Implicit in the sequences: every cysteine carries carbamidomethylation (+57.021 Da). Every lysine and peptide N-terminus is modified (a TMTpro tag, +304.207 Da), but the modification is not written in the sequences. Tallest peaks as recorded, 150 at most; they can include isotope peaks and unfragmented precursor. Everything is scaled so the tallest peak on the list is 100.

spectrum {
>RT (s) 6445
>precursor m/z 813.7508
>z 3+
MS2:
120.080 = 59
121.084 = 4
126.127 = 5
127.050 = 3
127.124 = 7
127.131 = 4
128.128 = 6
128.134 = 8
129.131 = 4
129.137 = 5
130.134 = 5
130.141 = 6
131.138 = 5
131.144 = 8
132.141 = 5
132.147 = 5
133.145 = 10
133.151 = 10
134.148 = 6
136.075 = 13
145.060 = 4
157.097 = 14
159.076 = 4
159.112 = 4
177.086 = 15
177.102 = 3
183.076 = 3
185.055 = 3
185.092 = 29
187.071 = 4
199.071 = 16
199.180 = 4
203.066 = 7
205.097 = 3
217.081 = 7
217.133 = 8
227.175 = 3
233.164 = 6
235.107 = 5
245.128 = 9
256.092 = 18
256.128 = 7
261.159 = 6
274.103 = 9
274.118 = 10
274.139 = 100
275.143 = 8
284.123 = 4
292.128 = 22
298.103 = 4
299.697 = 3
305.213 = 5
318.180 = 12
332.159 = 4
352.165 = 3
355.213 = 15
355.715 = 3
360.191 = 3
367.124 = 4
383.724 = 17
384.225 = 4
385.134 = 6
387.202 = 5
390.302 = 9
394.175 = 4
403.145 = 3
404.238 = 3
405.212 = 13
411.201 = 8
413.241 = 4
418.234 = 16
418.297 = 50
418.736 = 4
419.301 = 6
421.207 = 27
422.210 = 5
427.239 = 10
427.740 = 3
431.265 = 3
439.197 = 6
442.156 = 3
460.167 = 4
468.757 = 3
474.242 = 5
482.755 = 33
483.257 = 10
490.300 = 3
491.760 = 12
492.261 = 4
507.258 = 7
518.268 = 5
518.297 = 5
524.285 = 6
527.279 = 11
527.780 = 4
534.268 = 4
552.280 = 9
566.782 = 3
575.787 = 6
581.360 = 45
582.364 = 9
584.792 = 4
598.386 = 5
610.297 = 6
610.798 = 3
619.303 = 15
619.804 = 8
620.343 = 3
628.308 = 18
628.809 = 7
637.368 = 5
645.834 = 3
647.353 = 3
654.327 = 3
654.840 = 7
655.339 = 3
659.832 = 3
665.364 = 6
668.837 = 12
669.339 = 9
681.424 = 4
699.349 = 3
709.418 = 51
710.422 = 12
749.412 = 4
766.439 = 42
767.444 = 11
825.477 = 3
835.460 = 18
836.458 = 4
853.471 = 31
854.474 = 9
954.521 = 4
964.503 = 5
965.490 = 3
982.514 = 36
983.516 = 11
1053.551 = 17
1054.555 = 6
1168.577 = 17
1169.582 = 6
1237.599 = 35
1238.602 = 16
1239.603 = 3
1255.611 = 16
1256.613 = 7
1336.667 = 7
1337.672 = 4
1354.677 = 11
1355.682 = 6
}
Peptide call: IYQGSEADSVFSGFLIFPSA
Chance of being right: 99%
Monoisotopic mass: 2438.2330 Da | Error: -1.0 ppm | Matched intensity: 73% | Bonds covered: 13 of 19 | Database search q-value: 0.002 | Protein match: Complement C1q subcomponent subunit A (C1QA, P02745) | Residues: 226-245 | Protein's organism: Homo sapiens | Neutral mass: 2438.231 Da | Termini: one end was not made by the enzyme | Order taken from the database: F11-I16, S19-A20
Interpreted peaks: 120.080 -> immonium F; 121.084 -> immonium F isotope; 126.127 -> tag reporter; 127.050 -> GS-H2O internal; 127.124 -> tag reporter; 127.131 -> tag reporter; 128.128 -> tag reporter; 128.134 -> tag reporter; 129.131 -> tag reporter; 129.137 -> tag reporter; 130.134 -> tag reporter; 130.141 -> tag reporter; 131.138 -> tag reporter; 131.144 -> tag reporter; 132.141 -> tag reporter; 132.147 -> tag reporter; 133.145 -> tag reporter; 133.151 -> tag reporter; 134.148 -> tag reporter; 136.075 -> immonium Y; 145.060 -> GS internal; 157.097 -> PS-CO internal; 159.076 -> y2-H2O; 177.086 -> y2; 177.102 -> GF-CO internal; 185.055 -> DS-H2O internal; 185.092 -> PS internal; 187.071 -> AD internal; 199.071 -> SE-H2O internal; 199.180 -> LI-CO internal; 203.066 -> DS internal; 205.097 -> GF internal; 217.081 -> SE internal; 217.133 -> FP-CO internal; 227.175 -> LI internal; 233.164 -> FL-CO internal; 235.107 -> FS internal; 245.128 -> FP internal; 256.092 -> GSE-H2O internal; 256.128 -> y3-H2O; 261.159 -> FL internal; 274.103 -> GSE internal; 274.139 -> y3; 275.143 -> y3 isotope; 292.128 -> YQ internal; 305.213 -> tag ion; 318.180 -> GFL internal; 332.159 -> FPS internal; 390.302 -> a1; 403.145 -> SEAD internal; 405.212 -> SGFL internal; 418.297 -> b1; 419.301 -> b1 isotope; 421.207 -> y4; 422.210 -> y4 isotope; 431.265 -> GFLI internal; 439.197 -> FSGF internal; 581.360 -> b2; 582.364 -> b2 isotope; 681.424 -> a3; 709.418 -> b3; 710.422 -> b3 isotope; 749.412 -> b4-NH3; 766.439 -> b4; 767.444 -> b4 isotope; 825.477 -> a5; 835.460 -> b5-H2O; 836.458 -> b5-H2O isotope; 853.471 -> b5; 854.474 -> b5 isotope; 954.521 -> a6; 964.503 -> b6-H2O; 965.490 -> b6-NH3; 982.514 -> b6; 983.516 -> b6 isotope; 1053.551 -> b7; 1054.555 -> b7 isotope; 1168.577 -> b8; 1169.582 -> b8 isotope; 1237.599 -> b9-H2O; 1238.602 -> b9-H2O isotope; 1239.603 -> b9-H2O 2nd isotope; 1255.611 -> b9; 1256.613 -> b9 isotope; 1336.667 -> b10-H2O; 1337.672 -> b10-H2O isotope; 1354.677 -> b10; 1355.682 -> b10 isotope

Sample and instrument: Organism: Homo sapiens. The proteins had been digested by trypsin. Measured on Orbitrap Exploris 480 (HCD).